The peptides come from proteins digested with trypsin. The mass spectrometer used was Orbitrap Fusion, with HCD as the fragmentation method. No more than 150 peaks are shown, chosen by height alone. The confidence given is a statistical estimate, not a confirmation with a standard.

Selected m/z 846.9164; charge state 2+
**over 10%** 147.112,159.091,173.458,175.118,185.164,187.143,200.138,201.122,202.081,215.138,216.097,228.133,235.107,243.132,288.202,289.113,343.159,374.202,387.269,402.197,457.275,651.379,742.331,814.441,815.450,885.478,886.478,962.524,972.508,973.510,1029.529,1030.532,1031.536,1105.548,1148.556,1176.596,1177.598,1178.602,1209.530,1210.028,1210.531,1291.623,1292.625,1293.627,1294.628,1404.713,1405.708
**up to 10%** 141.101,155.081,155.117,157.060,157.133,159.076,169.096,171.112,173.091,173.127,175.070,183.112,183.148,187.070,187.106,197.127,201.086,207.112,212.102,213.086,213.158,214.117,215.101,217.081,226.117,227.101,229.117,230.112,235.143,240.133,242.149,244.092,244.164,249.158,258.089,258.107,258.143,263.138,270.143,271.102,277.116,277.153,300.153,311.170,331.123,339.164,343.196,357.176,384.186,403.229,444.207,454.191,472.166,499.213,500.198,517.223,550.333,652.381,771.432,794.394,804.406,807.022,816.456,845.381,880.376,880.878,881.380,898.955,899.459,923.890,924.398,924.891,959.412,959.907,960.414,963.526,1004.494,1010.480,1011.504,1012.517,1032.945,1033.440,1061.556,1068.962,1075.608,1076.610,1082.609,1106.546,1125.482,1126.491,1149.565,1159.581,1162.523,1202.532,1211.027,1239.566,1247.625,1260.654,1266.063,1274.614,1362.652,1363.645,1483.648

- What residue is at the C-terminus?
  Arginine, symbol R.

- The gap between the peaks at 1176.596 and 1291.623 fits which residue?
  The spacing comes out at 115.027. That corresponds to aspartate (D), residue mass 115.027.

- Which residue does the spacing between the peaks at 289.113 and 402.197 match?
  The gap comes to 113.084. The residue that fits is leucine or isoleucine (L/I), residue mass 113.084.

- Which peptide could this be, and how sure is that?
    SSNLDFGSAYTYVIR [secure, 99%]

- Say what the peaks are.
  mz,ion
157.060,b2-H2O
159.076,int. SA
175.070,b2
175.118,y1
185.164,int. VI-CO
200.138,int. NL-CO
201.122,int. LD-CO
202.081,int. SN
207.112,int. AY-CO
213.158,int. VI
216.097,int. GSA
228.133,int. NL
229.117,int. LD
235.107,int. AY
235.143,int. YV-CO
263.138,int. YV
271.102,b3-H2O
288.202,y2
289.113,b3
343.159,int. NLD
374.202,a4
384.186,b4-H2O
387.269,y3
402.197,b4
499.213,b5-H2O
500.198,b5-NH3
517.223,b5
550.333,y4
651.379,y5
652.381,y5 M+1
794.394,y14-H2O++
814.441,y6
815.450,y6 M+1
816.456,y6 M+2
885.478,y7
886.478,y7 M+1
972.508,y8
973.510,y8 M+1
1029.529,y9
1030.532,y9 M+1
1031.536,y9 M+2
1125.482,b11-H2O
1126.491,b11-H2O M+1
1159.581,y10-NH3
1176.596,y10
1177.598,y10 M+1
1178.602,y10 M+2
1291.623,y11
1292.625,y11 M+1
1293.627,y11 M+2
1294.628,y11 M+3
1404.713,y12
1405.708,y12 M+1

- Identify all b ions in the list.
  b2, b3, b4 and b5.

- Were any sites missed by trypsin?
  It has none.

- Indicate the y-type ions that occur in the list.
  y1, y2, y3, y4, y5, y6, y7, y8, y9, y10, y11 and y12.